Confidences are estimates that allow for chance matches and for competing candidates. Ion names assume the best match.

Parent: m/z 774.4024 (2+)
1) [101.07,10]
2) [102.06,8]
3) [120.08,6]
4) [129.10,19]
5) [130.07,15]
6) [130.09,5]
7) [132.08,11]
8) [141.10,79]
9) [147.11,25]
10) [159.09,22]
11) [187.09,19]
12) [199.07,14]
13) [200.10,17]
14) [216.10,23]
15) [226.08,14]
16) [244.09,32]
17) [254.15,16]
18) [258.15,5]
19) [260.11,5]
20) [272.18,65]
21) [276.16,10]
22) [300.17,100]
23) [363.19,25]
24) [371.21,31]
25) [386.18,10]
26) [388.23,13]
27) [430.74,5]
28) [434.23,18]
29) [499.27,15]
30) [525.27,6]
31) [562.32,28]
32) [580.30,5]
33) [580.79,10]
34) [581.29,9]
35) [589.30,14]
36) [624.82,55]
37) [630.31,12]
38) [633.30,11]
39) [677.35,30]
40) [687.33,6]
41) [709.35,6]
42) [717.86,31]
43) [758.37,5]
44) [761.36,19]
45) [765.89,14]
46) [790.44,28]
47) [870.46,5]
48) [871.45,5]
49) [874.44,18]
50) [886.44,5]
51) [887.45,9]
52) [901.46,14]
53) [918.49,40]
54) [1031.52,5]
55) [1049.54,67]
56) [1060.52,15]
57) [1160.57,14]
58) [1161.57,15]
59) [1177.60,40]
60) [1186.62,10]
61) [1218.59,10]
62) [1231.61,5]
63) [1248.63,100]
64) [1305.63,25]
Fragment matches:
y(1) +K 147.11
y(2) +E 276.16
y(3) +S 363.19
y(4) +A 434.23
y(5) +K 562.32
y(6) +D 677.35
y(7) +I 790.44
y(8) +Q 918.49
y(9) +M 1049.54
y(9)(2+) 525.27
y(10) +Q 1177.60
y(10)(2+) 589.30
y(11) +A 1248.63
y(11)(2+) 624.82
y(12)(2+) +W 717.86
b(2) +LW 300.17
b(3) +A 371.21
b(4) +Q 499.27
b(5) +M 630.31
b(6) +Q 758.37
b(7) +I 871.45
y(1)-18 129.10
y(1)-17 130.09
y(2)-18 258.15
y(8)-17 901.46
y(9)-18 1031.52
y(10)-17 1160.57
y(10)-18(2+) 580.30
y(11)-17 1231.61
y(12)-17(2+) 709.35
a(2) 272.18
prec-17(2+) 765.89
AQ internal 200.10
QM internal 260.11
WAQ internal 386.18
imm Q 101.07
imm E 102.06
imm W 159.09
y(10)-17+i 1161.57
Match: LWAQMQIDKASEK
Probability correct: 99%
Could also be: none close
Modified residues: none
Chemical formula: C68H110N18O21S
Intensity explained: 70%
Source protein: Ran-binding protein 3 (RANBP3, Q9H6Z4)
Residues: 459-471
Organism: Homo sapiens

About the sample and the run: Origin (species): Homo sapiens. Sample details: extract: whole proteome; method: triplex SILAC (light/medium/heavy), basic reversed-phase fractionation, Q Exactive; silac mix: light DMSO, medium lenalidomide 1 uM, heavy lenalidomide 10 uM; fraction: 14. Protein cleavage by trypsin. Fragmented by HCD.